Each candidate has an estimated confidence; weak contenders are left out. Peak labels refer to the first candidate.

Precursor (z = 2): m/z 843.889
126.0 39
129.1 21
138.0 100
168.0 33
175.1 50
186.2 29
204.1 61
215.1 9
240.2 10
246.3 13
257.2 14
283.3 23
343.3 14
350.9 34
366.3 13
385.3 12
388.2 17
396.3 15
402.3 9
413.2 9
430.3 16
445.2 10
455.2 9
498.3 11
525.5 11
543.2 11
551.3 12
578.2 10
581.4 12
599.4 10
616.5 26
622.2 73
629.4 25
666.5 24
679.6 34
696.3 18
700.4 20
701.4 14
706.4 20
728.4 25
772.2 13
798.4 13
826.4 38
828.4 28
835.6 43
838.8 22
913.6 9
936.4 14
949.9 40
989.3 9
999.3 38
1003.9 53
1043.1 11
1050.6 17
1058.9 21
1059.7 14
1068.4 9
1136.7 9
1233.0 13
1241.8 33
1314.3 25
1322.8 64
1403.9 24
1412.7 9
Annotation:
- 175.1: y1 +R
- 629.4: y5
- 700.4: y6 +A
- 622.2: y10^2
- 679.6: y11^2 +D
- 215.1: b2 +TL
- 798.4: y7-NH3
- 445.2: b4 or y3
Putative peptide: TLDDYYTDASPNRR [probable]
PTMs: none
Monoisotopic mass: 1685.7645 Da
Share of listed intensity explained: 16%
Cleavages seen: 6 of 13
Source protein: Phospholipase ABHD3 (Abhd3, Q91ZH7)
Location: 317-330
Species: Mus musculus
Residues the ladder does not order: T1-L2, Y5-D8, S10-R13

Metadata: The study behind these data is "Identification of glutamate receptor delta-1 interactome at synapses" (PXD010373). The sample was prepared from Mus musculus. Sample details: strain: Swiss; material: brain synaptic membrane fraction; time: postnatal day 15; extract: immunoprecipitation, on-bead tryptic digest. Proteins were digested with trypsin. Fragmentation was carried out by HCD, with Orbitrap Fusion Lumos as the instrument. Fragments were measured at unit resolution, so match them within 0.5 m/z.